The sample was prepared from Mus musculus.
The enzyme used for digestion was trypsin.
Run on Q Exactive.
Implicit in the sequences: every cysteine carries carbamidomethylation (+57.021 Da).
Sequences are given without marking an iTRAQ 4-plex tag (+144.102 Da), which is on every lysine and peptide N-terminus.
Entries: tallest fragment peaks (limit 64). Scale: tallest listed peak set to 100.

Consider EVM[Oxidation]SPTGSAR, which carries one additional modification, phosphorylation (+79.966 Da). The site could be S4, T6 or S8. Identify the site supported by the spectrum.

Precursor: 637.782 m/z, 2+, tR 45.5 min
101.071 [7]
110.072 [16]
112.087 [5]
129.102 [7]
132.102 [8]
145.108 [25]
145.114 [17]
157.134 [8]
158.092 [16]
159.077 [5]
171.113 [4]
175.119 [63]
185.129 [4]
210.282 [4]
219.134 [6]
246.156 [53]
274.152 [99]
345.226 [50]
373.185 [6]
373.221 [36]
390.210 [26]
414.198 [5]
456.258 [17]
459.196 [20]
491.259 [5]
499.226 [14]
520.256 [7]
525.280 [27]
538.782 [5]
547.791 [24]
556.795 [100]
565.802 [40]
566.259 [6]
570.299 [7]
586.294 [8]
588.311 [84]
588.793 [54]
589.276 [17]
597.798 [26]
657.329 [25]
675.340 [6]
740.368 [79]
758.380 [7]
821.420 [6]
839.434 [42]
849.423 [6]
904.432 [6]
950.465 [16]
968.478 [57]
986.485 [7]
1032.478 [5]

The modification is assigned to S4: EVM[Oxidation]S[Phospho]PTGSAR. S4 accounts for y5 at 491.259 and y6 at 588.311, which T6 cannot do. When tested against y4 at 390.210, y5 at 491.259 and y6 at 588.311, the placement at S4 holds and the placement at S8 does not.

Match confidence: 0.99
Ions assigned: 112.087 = immonium R-NH3 | 145.108 = cleaved tag | 158.092 = y1-NH3 | 159.077 = int(TG) | 175.119 = y1 | 246.156 = y2 | 274.152 = b1 | 345.226 = a2 | 373.185 = y4-NH3 | 373.221 = b2 | 390.210 = y4 | 414.198 = int(PTGSA) | 456.258 = b3-CH4SO | 491.259 = y5 | 520.256 = b3 | 570.299 = y6-H2O | 588.311 = y6 | 588.793 = p-H3PO4++ | 589.276 = b4-H3PO4 | 657.329 = y7-H3PO4